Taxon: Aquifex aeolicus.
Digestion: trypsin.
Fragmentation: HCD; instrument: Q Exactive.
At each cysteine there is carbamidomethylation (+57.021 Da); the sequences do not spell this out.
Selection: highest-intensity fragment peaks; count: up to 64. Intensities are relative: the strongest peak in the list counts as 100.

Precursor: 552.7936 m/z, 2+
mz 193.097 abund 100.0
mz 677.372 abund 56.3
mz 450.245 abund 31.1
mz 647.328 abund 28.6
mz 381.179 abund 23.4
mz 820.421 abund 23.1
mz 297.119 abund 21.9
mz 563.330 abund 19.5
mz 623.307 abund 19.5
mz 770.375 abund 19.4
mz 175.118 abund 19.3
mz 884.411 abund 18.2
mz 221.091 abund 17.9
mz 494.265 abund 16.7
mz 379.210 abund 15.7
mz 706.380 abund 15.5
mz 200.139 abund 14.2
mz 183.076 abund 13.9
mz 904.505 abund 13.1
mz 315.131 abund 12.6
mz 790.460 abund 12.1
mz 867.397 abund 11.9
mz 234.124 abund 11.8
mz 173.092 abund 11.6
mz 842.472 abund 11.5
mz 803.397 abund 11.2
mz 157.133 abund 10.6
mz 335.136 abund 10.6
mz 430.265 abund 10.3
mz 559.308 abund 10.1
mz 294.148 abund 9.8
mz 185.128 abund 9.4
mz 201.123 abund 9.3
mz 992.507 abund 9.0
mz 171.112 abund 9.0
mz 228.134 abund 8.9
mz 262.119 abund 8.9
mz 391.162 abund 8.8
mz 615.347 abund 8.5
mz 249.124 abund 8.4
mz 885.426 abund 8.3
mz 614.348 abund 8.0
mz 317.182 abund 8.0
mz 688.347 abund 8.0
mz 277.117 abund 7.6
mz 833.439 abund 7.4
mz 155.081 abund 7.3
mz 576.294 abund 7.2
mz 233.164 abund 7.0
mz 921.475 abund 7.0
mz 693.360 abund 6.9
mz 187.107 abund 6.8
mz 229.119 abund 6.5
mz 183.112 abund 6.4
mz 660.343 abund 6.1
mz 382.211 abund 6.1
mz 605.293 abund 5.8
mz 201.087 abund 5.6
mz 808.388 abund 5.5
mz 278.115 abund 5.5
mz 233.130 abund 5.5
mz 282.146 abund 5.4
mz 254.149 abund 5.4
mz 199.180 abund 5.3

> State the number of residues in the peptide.
Residue count: 10.

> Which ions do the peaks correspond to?
173.092 (a2), 175.118 (y1), 183.076 (b2-H2O), 201.087 (b2), 297.119 (b3-H2O), 315.131 (b3), 379.210 (y3), 450.245 (y4), 563.330 (y5), 660.343 (y6-NH3), 677.372 (y6), 790.460 (y7), 904.505 (y8)

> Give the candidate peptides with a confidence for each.
EANINIAGFR
Chance of being right: 0.99

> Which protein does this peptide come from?
D-3-phosphoglycerate dehydrogenase (serA, O67741), residues 482 to 491.

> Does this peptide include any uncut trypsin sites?
There are none.